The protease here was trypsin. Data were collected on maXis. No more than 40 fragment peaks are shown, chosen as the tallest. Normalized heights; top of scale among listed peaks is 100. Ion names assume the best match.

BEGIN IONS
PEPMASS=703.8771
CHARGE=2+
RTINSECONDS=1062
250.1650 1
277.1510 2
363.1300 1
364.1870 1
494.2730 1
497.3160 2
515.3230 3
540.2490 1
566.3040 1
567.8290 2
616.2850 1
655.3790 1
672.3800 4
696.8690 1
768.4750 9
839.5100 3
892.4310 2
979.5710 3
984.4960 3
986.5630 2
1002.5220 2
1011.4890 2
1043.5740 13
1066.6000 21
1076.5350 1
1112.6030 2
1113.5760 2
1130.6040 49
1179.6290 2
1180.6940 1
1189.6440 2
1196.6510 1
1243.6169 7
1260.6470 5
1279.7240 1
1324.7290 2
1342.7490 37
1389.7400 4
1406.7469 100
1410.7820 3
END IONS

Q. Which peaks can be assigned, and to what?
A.
y5+ 515.3230
y7+ +PR 768.4750
y8+ +A 839.5100
y9+ +M(+15.99) 986.5630
y10+ +G 1043.5740
y11+ +S 1130.6040
b2+ +YI 277.1510
b3+ +S 364.1870
b8+ 892.4310
b10+ +PS 1076.5350
b12+ +LA 1260.6470
y5-H2O+ 497.3160
y10-CH4SO+ 979.5710
y11-CH4SO+ 1066.6000
y11-H2O+ 1112.6030
y11-NH3+ 1113.5760
b12-CH4SO+ 1196.6510
b12-NH3+ 1243.6169
parent+ 1406.7469

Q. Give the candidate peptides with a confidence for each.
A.
- YISGM(+15.99)APRPSLAK 99%